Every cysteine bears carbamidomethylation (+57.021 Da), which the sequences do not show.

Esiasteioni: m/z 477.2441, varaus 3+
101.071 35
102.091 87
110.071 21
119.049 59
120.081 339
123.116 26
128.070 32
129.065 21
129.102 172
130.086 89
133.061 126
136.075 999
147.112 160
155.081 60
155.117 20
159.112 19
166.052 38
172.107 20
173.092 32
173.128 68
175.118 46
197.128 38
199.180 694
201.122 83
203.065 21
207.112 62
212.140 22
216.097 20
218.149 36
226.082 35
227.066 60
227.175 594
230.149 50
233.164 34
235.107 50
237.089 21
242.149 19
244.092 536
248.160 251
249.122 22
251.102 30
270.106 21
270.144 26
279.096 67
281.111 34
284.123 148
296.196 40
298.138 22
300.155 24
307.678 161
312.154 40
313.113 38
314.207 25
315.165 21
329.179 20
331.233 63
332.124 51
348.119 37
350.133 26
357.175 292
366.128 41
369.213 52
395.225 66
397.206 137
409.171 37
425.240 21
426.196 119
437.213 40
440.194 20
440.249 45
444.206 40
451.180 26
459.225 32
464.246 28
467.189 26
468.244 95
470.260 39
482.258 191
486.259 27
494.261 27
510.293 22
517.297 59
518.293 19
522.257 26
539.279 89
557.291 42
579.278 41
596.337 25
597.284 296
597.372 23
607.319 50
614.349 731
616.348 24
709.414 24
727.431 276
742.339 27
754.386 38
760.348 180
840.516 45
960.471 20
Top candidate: DQLISLYDSFTK - 99%
Elemental formula: C65H100N14O22
Theoretical neutral mass: 1428.7137 Da
Precursor error: -2.2 ppm
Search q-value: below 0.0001
Protein: Apolipoprotein A-IV (apoa4b.1, Q3B7G4)
Location: 242-253
Taxon: Danio rerio
Peak labels: 101.071 imm Q | 120.081 imm F | 129.102 y1-H2O | 130.086 y1-NH3 | 136.075 imm Y | 147.112 y1 | 173.128 internal IS-CO | 199.180 internal LI-CO | 201.122 internal IS | 203.065 internal DS | 207.112 internal SF-CO | 216.097 a2 | 226.082 b2-H2O | 227.066 b2-NH3 | 227.175 internal LI | 230.149 y2-H2O | 235.107 internal SF | 242.149 internal QL | 244.092 b2 | 248.160 y2 | 249.122 internal FT | 251.102 internal YD-CO | 279.096 internal YD | 296.196 internal LIS-H2O | 314.207 internal LIS | 329.179 a3 | 332.124 internal DSF-H2O | 348.119 internal YDS-H2O | 350.133 internal DSF | 357.175 b3 | 366.128 internal YDS | 395.225 y3 | 451.180 internal DSFT | 464.246 y4-H2O | 470.260 b4 | 482.258 y4 | 539.279 b5-H2O | 557.291 b5 | 579.278 y5-H2O | 597.284 y5 | 742.339 y6-H2O | 760.348 y6 | 960.471 y8

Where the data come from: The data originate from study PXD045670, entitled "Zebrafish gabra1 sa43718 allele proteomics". Sampled organism(s): Danio rerio. Sample details: material: whole brain homogenate. Protease used: trypsin. Acquired on Q Exactive.